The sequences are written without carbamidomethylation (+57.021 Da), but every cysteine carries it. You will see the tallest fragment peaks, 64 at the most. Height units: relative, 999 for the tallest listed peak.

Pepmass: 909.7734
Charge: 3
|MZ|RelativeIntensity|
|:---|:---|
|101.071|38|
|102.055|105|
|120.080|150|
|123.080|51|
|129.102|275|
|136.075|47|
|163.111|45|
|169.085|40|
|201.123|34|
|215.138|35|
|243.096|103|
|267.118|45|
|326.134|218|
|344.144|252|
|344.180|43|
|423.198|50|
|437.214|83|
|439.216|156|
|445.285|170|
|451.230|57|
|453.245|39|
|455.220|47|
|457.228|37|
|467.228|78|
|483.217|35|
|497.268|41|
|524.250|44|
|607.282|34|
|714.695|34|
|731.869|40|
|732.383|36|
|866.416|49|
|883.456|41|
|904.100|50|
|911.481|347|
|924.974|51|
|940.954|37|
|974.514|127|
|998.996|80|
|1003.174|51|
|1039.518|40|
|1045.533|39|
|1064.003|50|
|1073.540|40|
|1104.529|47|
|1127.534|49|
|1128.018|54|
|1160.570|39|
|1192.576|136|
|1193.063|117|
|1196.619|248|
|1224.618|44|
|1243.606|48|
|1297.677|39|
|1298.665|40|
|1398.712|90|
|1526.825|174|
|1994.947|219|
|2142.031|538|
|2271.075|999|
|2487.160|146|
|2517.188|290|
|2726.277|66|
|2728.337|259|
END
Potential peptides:
#1 [Acetyl]-AETLEFNDIFQEVKGSM[Oxidation]NDGRLR | probable, 90%
Mods: acetylation on the N-terminus and oxidation on M17; Calculated mass: 2726.2970 Da; Intensity explained: 45%; Bond coverage: 8 of 22; From protein: FACT complex subunit SSRP1 (Ssrp1, Q08943); Location: 2-24; Observed mass: 2726.298 Da
Assigned peaks: y7++ 439.216 | y15++ 883.456 | y16++ +D 940.954 | y17+ +N 1994.947 | y18+ +F 2142.031 | y19+ +E 2271.075 | y20++ +L 1192.576 | b2+ +[Acetyl]-AE 243.096 | b3+ +T 344.144 | b4+ +L 457.228 | y19-NH3++ 1127.534 | b3-H2O+ 326.134 | precursor-NH3+++ 904.100 | TL internal 215.138 | ETL internal 344.180 | imm(Q) 101.071 | imm(E) 102.055 | imm(F) 120.080

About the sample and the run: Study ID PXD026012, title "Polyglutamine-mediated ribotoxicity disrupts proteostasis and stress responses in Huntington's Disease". Species in the dataset: Homo sapiens and Mus musculus. Polysome or detergent-resistant aggregate proteins precipitated with methanol-chloroform, reduced, alkylated and trypsin digested in urea. Peptides were separated by nanoLC on a C18 EASY-Spray column and analysed by data-dependent MS/MS on a Q Exactive Plus or Orbitrap Elite. The sample: method: HCD, Orbitrap MS/MS peak list (MaxQuant). Enzymatic digestion was performed using trypsin. Fragment m/z values are singly charged equivalents where a charge could be assigned, and as recorded otherwise.